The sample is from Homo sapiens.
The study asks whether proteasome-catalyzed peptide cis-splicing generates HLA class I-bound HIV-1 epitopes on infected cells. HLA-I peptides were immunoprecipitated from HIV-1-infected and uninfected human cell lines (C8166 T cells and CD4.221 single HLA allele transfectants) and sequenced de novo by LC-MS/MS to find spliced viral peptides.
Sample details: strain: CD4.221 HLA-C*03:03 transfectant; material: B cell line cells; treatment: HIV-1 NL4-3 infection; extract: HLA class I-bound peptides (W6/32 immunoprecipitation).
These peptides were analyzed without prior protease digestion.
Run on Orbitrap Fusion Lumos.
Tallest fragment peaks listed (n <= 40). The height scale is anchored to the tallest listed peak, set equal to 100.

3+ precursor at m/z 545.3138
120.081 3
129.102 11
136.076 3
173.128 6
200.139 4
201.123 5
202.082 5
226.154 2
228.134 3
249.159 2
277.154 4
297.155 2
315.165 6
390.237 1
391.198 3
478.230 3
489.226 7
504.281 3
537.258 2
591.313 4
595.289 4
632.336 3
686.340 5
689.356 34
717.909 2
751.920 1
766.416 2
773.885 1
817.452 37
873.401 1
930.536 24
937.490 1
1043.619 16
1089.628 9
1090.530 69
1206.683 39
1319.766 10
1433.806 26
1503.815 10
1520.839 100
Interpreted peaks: 632.34 = y6, 689.36 = y7 +G, 817.45 = y8 +K, 930.54 = y9 +I, 1043.62 = y10 +L, 1206.68 = y11 +Y, 1319.77 = y12 +I, 1433.81 = y13 +N, 1520.84 = y14 +S, 201.12 = b2 +IS, 315.17 = b3 +N, 591.31 = b5 +IY, 1089.63 = b10, 1503.82 = y14-NH3, 751.92 = y14-H2O++, 297.16 = b3-H2O, 173.13 = a2, 200.14 = NI-CO internal, 202.08 = SN internal, 228.13 = NI internal, 249.16 = IY-CO internal, 277.15 = IY internal, 390.24 = IYL internal, 391.20 = NIY internal, 478.23 = SNIY internal, 504.28 = NIYL internal, 136.08 = Y immonium
Proposed peptides:
- ISNIYLIKGSALRGE: near certain, 99%
Modifications: none
Calculated mass: 1632.9199 Da
Protein: Procollagen-lysine,2-oxoglutarate 5-dioxygenase 1 (PLOD1, Q02809)
Position in protein: 451-465
Stretches of unproven order: A11-E15